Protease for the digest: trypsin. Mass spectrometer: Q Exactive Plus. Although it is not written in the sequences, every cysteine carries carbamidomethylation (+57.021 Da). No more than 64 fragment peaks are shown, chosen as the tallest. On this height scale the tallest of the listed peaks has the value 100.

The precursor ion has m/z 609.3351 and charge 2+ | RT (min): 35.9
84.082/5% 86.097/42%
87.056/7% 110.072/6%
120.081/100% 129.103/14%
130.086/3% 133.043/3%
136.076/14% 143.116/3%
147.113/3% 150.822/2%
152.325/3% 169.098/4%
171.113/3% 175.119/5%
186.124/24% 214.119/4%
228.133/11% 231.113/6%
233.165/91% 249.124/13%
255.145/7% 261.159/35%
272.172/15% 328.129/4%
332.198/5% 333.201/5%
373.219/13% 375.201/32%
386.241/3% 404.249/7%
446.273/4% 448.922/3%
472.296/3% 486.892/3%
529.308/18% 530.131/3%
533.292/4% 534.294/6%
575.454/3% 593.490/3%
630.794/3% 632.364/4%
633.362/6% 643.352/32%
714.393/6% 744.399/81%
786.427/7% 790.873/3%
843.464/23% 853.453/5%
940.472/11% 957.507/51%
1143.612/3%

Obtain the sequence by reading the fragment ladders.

Neutral precursor mass: 1216.656 Da, from m/z 609.3351 at charge 2+.

Start at 19.018 (water plus a proton) and follow the y series from the C-terminus:
y1 175.119: +156.101 = R
y2 272.172: +97.053 = P
y3 373.219: +101.047 = T
y(n) 529.308: +156.089 = maybe R, or G + V; order not shown
y(n) 643.352: +114.044 = N
y(n) 744.399: +101.047 = T
y(n) 843.464: +99.065 = V
y(n) 957.507: +114.043 = N
Between the last y ion and the whole peptide (MH+): 260.16 = maybe F + L/I; order not shown

The b-ion series, read from the N-terminus, with a start of 1.007 (one proton):
b2 261.159: +260.152 = maybe F + L/I; order not shown
b3 375.201: +114.042 = N

The steps fix [260.152]NVTN[156.089]TPR, where a mass stands for residues that they leave open.

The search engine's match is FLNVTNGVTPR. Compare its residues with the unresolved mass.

- FL: calculated 260.152, observed 260.152
- GV: calculated 156.090, observed 156.089
Calculated mass 1216.656 Da; observed 1216.656 Da.

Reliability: confident
Explained peaks: 86.097 = imm(L/I); 87.056 = imm(N); 120.081 = imm(F); 175.119 = y1; 186.124 = internal NV-CO; 214.119 = internal NV; 228.133 = internal LN; 233.165 = a2; 255.145 = y2-NH3; 261.159 = b2; 272.172 = y2; 373.219 = y3; 375.201 = b3; 529.308 = y5; 643.352 = y6; 744.399 = y7; 843.464 = y8; 940.472 = y9-NH3; 957.507 = y9